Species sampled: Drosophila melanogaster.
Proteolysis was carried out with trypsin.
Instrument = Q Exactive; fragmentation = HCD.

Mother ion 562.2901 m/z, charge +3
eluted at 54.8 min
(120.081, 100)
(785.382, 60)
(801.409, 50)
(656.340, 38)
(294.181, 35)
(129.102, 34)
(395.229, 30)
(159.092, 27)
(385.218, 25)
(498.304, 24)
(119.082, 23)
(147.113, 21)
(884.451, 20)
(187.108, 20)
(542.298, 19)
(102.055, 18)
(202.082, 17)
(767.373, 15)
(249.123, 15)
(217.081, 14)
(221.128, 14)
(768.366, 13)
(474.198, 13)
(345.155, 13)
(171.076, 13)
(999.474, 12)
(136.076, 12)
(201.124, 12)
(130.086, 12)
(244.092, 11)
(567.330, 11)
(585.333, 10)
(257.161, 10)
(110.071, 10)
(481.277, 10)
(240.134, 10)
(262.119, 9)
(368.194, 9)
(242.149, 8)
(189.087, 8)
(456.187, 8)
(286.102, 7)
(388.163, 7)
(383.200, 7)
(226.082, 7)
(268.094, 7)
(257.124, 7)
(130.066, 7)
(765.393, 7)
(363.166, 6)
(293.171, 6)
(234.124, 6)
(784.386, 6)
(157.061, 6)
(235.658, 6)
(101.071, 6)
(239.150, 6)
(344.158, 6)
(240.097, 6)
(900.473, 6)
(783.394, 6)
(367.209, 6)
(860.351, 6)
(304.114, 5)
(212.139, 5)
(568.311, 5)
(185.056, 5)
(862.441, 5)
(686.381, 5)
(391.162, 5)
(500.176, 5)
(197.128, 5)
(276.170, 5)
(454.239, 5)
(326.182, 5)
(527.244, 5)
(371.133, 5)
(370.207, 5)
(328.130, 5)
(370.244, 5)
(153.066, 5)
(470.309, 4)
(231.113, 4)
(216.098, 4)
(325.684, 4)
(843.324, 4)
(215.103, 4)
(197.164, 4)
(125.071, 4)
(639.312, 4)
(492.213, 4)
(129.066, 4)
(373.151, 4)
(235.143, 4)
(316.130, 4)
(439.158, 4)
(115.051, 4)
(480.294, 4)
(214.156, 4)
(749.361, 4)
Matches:
  KQQLSTDVENFTFK - very strong
Modifications: none
Elemental formula: C75H117N19O25
Matched intensity: 74%
Bond coverage: 12 of 13
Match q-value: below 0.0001
Neutral mass: 1683.848 Da
Stretches of unproven order: K1-Q2
Peak labels: y1 (147.11), y2 (294.18), y3 (395.23), y4 (542.30), y5 (656.34), y6 (785.38), y7 (884.45), y8 (999.47), b2 (257.16), b3 (385.22), b4 (498.30), b5 (585.33), b5(2+) (293.17), b6 (686.38), b7 (801.41), b8 (900.47), y1-H2O (129.10), y1-NH3 (130.09), y2-H2O (276.17), y5-NH3 (639.31), y6-H2O (767.37), b2-H2O (239.15), b2-NH3 (240.13), b2-H2O(2+) (120.08), b3-H2O (367.21), b3-NH3 (368.19), b4-H2O (480.29), b4-NH3 (481.28), b5-H2O (567.33), b5-NH3 (568.31), b7-H2O (783.39), b7-NH3 (784.39), a4 (470.31), ST-H2O internal (171.08), DV-CO internal (187.11), ST internal (189.09), LS internal (201.12), QL-CO internal (214.16), DV internal (215.10), EN-CO internal (216.10), TD internal (217.08), FT-CO internal (221.13), EN-H2O internal (226.08), FT-H2O internal (231.11), NF-CO internal (234.12), QL internal (242.15), EN internal (244.09), FT internal (249.12), QQ internal (257.12), NF internal (262.12), STD-H2O internal (286.10), STD internal (304.11), NFT-H2O internal (345.16), NFT internal (363.17), QQL internal (370.21), ENF-H2O internal (373.15), ENF internal (391.16), imm Q (101.07), imm E (102.06)